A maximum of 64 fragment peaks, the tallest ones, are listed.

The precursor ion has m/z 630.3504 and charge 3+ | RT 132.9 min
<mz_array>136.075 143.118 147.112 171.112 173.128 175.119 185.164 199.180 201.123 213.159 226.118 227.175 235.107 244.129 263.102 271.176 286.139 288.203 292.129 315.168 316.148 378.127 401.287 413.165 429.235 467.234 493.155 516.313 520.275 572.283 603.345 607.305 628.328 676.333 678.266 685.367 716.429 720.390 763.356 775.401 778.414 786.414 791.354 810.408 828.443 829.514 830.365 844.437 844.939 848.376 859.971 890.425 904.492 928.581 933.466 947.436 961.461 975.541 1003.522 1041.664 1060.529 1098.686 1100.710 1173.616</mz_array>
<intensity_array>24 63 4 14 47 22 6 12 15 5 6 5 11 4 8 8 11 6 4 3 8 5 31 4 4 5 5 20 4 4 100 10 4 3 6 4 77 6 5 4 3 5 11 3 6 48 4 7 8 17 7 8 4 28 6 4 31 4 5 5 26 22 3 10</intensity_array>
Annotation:
- 175.119: y1 +R
- 288.203: y2 +I
- 401.287: y3 +I
- 516.313: y4 +D
- 603.345: y5 +S
- 716.429: y6 +I
- 829.514: y7 +L
- 928.581: y8 +V
- 1041.664: y9 +I
- 1098.686: y10 +G
- 859.971: y15++
- 171.112: b2 +GI
- 286.139: b3 +D
- 791.354: b7
- 848.376: b8 +G
- 961.461: b9 +I
- 1060.529: b10 +V
- 1173.616: b11 +L
- 271.176: y2-NH3
- 830.365: b8-H2O
- 143.118: a2
- 763.356: a7
- 933.466: a9
- 173.128: int IS-CO
- 185.164: int IV-CO
- 199.180: int LI-CO
- 201.123: int IS
- 213.159: int IV
- 227.175: int LI
- 235.107: int DF-CO
- 244.129: int DK
- 263.102: int DF
- 316.148: int ISD
- 378.127: int DFD
- 429.235: int LISD
- 493.155: int DFDD
Suggested sequence: GIDFDDKGIVLISDIIR [0.99]
Modified residues: none
Molecular formula: C85H141N21O27
Mass error: -0.6 ppm
Matched intensity: 82%
Bonds covered: 12 of 16
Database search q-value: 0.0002

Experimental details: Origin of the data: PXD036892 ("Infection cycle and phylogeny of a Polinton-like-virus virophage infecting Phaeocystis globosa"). Recorded for this sample: method: Q Exactive HF. The digestion used trypsin. Fragmentation mode: HCD.